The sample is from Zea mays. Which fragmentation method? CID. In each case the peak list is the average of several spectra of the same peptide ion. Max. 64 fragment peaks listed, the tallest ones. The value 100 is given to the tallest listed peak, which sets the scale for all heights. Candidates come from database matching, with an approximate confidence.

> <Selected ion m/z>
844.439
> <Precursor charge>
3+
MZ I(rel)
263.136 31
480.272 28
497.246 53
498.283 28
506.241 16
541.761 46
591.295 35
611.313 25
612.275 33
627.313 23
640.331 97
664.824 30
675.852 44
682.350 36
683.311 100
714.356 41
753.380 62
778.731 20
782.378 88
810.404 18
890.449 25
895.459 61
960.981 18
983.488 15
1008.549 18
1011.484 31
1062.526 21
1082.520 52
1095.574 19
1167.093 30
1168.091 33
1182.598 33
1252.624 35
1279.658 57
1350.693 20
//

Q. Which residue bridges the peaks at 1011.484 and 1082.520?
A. The step is 71.036; alanine (A) has residue mass 71.037 and matches it.

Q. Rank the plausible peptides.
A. TPPLAMAAGGSGAVAPSSLLVADQGHR [0.90] / PTPLAMAAGGSGAVAPSSLLVADQGHR [0.05]
Two adjacent residues could be the other way round.

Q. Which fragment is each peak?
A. {"y4": 497.246, "y5": 612.275, "y6": 683.311, "y7": 782.378, "y8": 895.459, "y9": 1008.549, "y10": 1095.574, "y11": 1182.598, "y12": 1279.658, "y12^2": 640.331, "y13": 1350.693, "y13^2": 675.852, "y21^2": 960.981, "y25^2": 1167.093, "b5": 480.272, "b6": 611.313, "b7": 682.350, "b8": 753.380, "b9": 810.404, "b12": 1011.484, "b13": 1082.520, "b15": 1252.624, "a12": 983.488, "int PSSLL": 498.283}

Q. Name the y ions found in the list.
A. y4, y5, y6, y7, y8, y9, y10, y11, y12, y13, y21 and y25.

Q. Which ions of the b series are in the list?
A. b5, b6, b7, b8, b9, b12, b13 and b15.

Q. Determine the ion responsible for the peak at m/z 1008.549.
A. You are looking at y9 at m/z 1008.549, which corresponds to the last 9 residues (LLVADQGHR), charge 1+.

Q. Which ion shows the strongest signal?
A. It is y6 at m/z 683.311: the last 6 residues (ADQGHR), charge 1+.